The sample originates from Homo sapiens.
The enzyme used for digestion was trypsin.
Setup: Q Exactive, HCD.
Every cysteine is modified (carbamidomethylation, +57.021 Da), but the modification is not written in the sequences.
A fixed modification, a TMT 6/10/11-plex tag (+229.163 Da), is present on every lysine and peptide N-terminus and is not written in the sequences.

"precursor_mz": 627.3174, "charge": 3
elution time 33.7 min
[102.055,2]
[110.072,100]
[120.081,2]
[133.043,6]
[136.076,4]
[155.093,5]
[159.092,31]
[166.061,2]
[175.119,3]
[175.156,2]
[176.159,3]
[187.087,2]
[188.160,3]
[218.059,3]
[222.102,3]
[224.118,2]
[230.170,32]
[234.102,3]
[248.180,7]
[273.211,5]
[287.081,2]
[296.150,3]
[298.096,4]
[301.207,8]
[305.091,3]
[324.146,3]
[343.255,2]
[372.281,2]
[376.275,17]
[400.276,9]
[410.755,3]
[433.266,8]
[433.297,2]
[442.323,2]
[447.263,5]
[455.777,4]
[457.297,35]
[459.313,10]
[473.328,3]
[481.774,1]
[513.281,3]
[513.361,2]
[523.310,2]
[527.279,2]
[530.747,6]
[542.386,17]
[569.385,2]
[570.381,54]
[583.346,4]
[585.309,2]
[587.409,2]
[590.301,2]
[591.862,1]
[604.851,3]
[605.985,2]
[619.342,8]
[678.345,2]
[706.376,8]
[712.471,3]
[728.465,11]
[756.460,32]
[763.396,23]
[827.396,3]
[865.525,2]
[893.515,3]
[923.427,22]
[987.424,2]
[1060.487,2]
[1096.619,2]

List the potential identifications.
{"AVGIWHCGSCM[Oxidation]K": "99%"}

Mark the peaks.
immonium H 110.072
immonium C(cam) 133.043
immonium W 159.092
internal CG 218.059
intact tag 230.170
a1 273.211
internal CGS-18 287.081
internal WH-28 296.150
internal HC 298.096
b1 301.207
internal CGS 305.091
internal WH 324.146
a2 372.281
y1 376.275
b2 400.276
b6^2+ 447.263
b3 457.297
y2-64 459.313
y2 523.310
b7^2+ 527.279
a4 542.386
b4 570.381
b9-18^2+ 590.301
parent-64^3+ 605.985
y3-64 619.342
y4-64 706.376
a5 728.465
b5 756.460
y5-64 763.396
y5 827.396
a6 865.525
b6 893.515
y6-64 923.427
y6 987.424
y7-64 1060.487

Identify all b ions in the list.
b1, b2, b3, b4, b5, b6 and b7.